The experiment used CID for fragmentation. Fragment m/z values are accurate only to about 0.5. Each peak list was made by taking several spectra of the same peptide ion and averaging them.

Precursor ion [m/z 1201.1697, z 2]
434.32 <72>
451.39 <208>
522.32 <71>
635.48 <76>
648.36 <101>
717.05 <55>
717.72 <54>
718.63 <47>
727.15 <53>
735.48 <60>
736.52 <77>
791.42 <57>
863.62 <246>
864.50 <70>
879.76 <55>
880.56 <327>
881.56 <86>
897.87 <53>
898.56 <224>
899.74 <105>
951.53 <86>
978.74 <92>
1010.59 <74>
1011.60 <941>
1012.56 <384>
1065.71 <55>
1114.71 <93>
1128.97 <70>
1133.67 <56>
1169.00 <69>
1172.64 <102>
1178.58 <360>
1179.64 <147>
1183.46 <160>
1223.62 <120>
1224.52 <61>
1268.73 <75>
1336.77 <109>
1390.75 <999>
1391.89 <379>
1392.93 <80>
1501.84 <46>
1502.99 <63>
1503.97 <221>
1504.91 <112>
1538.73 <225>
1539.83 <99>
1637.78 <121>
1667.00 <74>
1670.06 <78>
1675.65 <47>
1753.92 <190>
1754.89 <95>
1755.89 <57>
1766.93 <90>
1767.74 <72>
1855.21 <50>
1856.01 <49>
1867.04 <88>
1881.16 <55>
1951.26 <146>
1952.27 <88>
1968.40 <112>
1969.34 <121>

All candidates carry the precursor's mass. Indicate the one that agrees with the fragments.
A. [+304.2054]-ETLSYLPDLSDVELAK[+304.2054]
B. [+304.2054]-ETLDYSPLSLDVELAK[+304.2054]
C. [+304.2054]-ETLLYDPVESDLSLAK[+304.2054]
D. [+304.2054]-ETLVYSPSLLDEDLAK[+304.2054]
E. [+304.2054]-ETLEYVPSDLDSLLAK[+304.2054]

A fits best. How many b and y ions does each candidate match? 24 for A, 16 for B, 10 for C, 11 for D and 12 for E.

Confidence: 0.99
Peak identities: y1 at 451.39 | y2 at 522.32 | y3 at 635.48 | b3 at 648.36 | b4 at 735.48 | y5 at 863.62 | y5 13C at 864.50 | b5-18 at 880.56 | b5-18 13C at 881.56 | b5 at 898.56 | b5 13C at 899.74 | y6 at 978.74 | b6 at 1011.60 | b6 13C at 1012.56 | y7 at 1065.71 | y8 at 1178.58 | y8 13C at 1179.64 | b8 at 1223.62 | b8 13C at 1224.52 | b9 at 1336.77 | y10 at 1390.75 | y10 13C at 1391.89 | y11 at 1503.97 | y11 13C at 1504.91 | b11 at 1538.73 | b11 13C at 1539.83 | b12 at 1637.78 | y12 at 1667.00 | y13 at 1753.92 | y13 13C at 1754.89 | b13 at 1766.93 | b13 13C at 1767.74 | y14 at 1867.04 | b15 or y15-17 at 1951.26 | y15 at 1968.40 | y15 13C at 1969.34